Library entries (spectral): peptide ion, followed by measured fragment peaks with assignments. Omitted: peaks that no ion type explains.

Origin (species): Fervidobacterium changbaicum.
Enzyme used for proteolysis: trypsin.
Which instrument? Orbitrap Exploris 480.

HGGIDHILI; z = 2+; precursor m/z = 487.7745
132.101 26 y1+
195.088 78 b2+
227.176 64 y2-H2O+
228.134 54 int. GGI
245.186 91 y2+
251.150 30 int. HI
309.143 999 b6++
365.195 39 b4+
365.684 221 b7++
422.230 50 b8++
452.227 44 a5+
462.209 31 b5-H2O+
480.220 437 b5+
589.287 139 a6+
599.267 80 b6-H2O+
617.277 626 b6+
702.367 58 a7+
730.364 67 b7+
Confidence: 0.99

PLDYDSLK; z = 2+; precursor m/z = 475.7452
129.102 293 y1-H2O+
130.086 246 y1-NH3+
136.076 107 Y immonium
147.113 390 y1+
173.129 52 int. SL-CO
183.149 999 a2+
201.124 46 int. SL
203.066 42 int. DS
211.144 178 b2+
229.118 47 int. LD
242.186 18 y2-H2O+
251.102 83 int. DY-CO
260.197 147 y2+
279.098 140 int. DY
298.141 28 int. DSL-H2O
316.149 18 int. DSL
326.171 187 b3+
329.219 23 y3-H2O+
347.229 276 y3+
348.120 37 int. YDS-H2O
366.129 79 int. YDS
392.182 21 int. LDY
394.124 111 int. DYD
462.257 119 y4+
481.156 99 int. DYDS
489.231 22 b4+
507.209 30 int. LDYD
604.262 84 b5+
607.310 19 y5-H2O+
625.319 260 y5+
673.284 21 b6-H2O+
691.297 46 b6+
722.333 35 y6-H2O+
740.346 701 y6+
835.417 35 y7-H2O+
853.430 715 y7+
Confidence: 0.99

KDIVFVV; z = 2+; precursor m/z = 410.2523
120.081 999 F immonium
217.153 172 y2+
244.129 482 b2+
328.187 210 int. DIV
339.202 70 b3-H2O+
343.198 207 b6-NH3++
357.212 172 b3+
428.286 167 a4+
438.271 98 b4-H2O+
456.280 487 b4+
575.354 306 a5+
603.349 836 b5+
702.414 130 b6+
Confidence: 0.95

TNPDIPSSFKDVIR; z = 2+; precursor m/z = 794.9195
120.080 17 F immonium
175.119 52 y1+
183.149 19 int. IP-CO
185.092 26 int. PS
188.103 19 a2+
198.087 13 b2-H2O+
199.070 14 b2-NH3+
211.143 13 int. IP
212.102 14 int. NP
213.087 335 int. PD
216.098 280 b2+
280.166 10 int. IPS-H2O
288.202 12 y2+
298.176 70 int. IPS
326.171 144 int. PDI
387.271 59 y3+
410.164 11 b4-H2O+
411.152 50 b4-NH3+
428.177 93 b4+
502.297 22 y4+
513.267 19 a5+
516.285 10 y9-NH3++
523.248 14 b5-H2O+
524.239 15 b5-NH3+
524.792 168 y9++
541.264 30 b5+
581.334 70 y10++
630.391 19 y5+
678.370 11 y12-H2O++
678.872 17 y12-H2O++ 13C
687.374 154 y12++
777.459 16 y6+
864.492 28 y7+
951.527 60 y8+
1030.577 26 y9-H2O+
1048.578 999 y9+
1161.663 68 y10+
1276.678 44 y11+
1373.745 111 y12+
Confidence: 0.99